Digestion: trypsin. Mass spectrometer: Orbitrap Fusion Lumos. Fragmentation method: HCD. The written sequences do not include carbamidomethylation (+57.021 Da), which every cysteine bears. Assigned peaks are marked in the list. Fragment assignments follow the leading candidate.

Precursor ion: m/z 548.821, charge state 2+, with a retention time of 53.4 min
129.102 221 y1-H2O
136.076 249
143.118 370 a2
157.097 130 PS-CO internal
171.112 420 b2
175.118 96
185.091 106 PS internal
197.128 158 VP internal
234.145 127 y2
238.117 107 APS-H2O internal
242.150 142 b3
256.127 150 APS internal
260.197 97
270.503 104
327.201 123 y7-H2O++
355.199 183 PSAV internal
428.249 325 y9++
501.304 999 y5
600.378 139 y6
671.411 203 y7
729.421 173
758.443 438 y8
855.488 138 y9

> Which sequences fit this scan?
GLAPSAVPGLSK
Match probability: 99%
Other contenders: none

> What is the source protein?
RNA exonuclease 1 homolog (REXO1, Q8N1G1), residues 873 to 884.

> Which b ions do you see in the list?
b2 and b3.

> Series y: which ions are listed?
y2, y5, y6, y7, y8 and y9.

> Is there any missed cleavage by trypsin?
Zero.